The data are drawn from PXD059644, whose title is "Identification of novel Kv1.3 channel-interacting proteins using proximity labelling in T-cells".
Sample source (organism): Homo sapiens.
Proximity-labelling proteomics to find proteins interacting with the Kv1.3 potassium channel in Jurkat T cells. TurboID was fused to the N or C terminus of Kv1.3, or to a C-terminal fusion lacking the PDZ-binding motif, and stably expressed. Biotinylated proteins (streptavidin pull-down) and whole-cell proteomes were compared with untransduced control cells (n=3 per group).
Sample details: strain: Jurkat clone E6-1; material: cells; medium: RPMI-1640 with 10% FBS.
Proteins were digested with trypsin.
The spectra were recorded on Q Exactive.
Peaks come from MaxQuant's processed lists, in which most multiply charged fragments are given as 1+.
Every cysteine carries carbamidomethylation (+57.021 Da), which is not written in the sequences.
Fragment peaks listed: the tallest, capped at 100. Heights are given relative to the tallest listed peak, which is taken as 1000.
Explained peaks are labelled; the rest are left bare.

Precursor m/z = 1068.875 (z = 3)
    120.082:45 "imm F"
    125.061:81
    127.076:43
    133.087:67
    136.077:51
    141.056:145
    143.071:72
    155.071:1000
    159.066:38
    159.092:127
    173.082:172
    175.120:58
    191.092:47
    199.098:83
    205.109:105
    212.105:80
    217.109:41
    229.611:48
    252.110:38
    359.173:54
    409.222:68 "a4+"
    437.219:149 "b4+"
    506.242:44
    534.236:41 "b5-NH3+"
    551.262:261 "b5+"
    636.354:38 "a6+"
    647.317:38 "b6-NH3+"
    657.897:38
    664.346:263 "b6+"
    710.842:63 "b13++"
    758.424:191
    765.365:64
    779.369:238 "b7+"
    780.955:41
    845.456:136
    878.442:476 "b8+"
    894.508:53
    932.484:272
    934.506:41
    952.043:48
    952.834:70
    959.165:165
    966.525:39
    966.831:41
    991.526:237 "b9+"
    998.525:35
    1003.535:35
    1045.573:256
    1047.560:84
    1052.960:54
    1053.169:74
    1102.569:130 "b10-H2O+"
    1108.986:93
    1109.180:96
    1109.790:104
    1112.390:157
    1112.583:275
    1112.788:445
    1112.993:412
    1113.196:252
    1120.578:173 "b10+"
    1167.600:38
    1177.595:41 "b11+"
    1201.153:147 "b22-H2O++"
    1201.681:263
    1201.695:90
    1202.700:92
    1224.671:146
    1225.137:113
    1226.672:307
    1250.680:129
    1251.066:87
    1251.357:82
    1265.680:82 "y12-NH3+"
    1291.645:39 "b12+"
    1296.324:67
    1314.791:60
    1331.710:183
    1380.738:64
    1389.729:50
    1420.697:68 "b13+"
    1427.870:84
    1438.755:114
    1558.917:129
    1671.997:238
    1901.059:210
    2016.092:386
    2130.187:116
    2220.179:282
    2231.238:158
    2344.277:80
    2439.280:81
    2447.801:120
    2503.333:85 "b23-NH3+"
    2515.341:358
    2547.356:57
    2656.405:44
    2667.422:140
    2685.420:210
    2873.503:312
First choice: LGEHNIDVLEGNEQFINAAKIITHPNFNG
Chance of being right: 90%
PTMs: none | Theoretical neutral mass: 3203.6000 Da | Matched intensity: 20% | Bonds covered: 10 of 28 | Source protein: Trypsin (P00761) | Protein's organism: Sus scrofa | Measured neutral mass: 3203.603 Da